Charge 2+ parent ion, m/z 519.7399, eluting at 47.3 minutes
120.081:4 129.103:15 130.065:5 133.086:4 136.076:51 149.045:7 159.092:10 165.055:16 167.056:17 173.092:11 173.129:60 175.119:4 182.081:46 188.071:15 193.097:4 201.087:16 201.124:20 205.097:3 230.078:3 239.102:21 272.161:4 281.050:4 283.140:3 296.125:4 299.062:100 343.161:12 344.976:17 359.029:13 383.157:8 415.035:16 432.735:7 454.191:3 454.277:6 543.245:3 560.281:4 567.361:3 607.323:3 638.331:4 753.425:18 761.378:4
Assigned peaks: 136.076 Imm-Y | 173.092 a2 | 182.081 y1 | 201.087 b2 | 230.078 internal GGD | 239.102 y2 | 296.125 y3 | 343.161 internal LGGD | 383.157 y4 | 543.245 b6
Top hit: AELGGDLSGGY
Posterior probability: 99%
Modifications: none
Share of listed intensity explained: 31%
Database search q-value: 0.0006
Observed mass: 1037.465 Da
Order not fixed by the main ion series: A1-E2, L3-D6

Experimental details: The digestion used trypsin. Acquired on Q Exactive with HCD.